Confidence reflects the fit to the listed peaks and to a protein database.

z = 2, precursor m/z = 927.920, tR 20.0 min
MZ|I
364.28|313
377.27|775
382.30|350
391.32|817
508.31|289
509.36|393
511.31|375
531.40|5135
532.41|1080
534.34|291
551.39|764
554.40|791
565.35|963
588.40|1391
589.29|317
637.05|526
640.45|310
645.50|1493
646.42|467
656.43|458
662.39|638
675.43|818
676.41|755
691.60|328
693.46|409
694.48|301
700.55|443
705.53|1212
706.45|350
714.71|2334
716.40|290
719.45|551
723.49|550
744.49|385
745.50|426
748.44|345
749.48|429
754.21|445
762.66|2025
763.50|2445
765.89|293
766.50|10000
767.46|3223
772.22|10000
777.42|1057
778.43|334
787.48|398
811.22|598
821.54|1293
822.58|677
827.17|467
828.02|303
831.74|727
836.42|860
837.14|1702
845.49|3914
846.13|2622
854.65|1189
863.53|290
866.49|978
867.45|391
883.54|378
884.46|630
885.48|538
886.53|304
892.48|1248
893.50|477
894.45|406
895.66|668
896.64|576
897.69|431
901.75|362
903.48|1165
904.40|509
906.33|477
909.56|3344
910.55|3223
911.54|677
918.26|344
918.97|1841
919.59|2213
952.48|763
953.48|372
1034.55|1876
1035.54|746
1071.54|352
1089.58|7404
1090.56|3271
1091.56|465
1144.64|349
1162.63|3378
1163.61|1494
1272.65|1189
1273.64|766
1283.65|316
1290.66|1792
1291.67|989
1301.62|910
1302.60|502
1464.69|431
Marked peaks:
  565.35 y4
  693.46 y5 +Q
  821.54 y6 +K
  952.48 y7 +M
  1089.58 y8 +H
  1301.62 y10 +PD
  1464.69 y11 +Y
  854.65 y13++ +SR
  391.32 b3 +FSR
  554.40 b4 +Y
  766.50 b6 +PD
  903.48 b7 +H
  1034.55 b8 +M
  1162.63 b9 +K
  1290.66 b10 +Q
  714.71 b11++ +H
  772.22 b12++ +D
  675.43 y5-H2O
  1071.54 y8-H2O
  1283.65 y10-H2O
  748.44 b6-H2O
  749.48 b6-NH3
  1144.64 b9-H2O
  1272.65 b10-H2O
  845.49 b13++ or y13-H2O++
  918.97 precursor-H2O++
  767.46 b6 isotope
  822.58 y6 isotope
  904.40 b7 isotope
  953.48 y7 isotope
  1035.54 b8 isotope
  1090.56 y8 isotope
  1163.61 b9 isotope
  1291.67 b10 isotope
  1302.60 y10 isotope
Peptide: FSRYPDHMKQHDFF
Reliability: firm
Modified residues: none; Elemental formula: C86H115N23O22S; Monoisotopic mass: 1853.8308 Da; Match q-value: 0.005; Observed mass: 1853.825 Da

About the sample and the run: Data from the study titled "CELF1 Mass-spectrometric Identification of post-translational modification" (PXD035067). Sample source (organism): Homo sapiens. Conditions of this sample: strain: MCF-10A; material: cells, GFP-CELF1 immunoprecipitate gel band; genotype: overexpression of GFP-tagged wild-type CELF1; extract: chymotrypsin digest. Digest: chymotrypsin. Precursors were fragmented using CID; instrument: Orbitrap Fusion Lumos. MS2 resolution: low (0.5 m/z tolerance).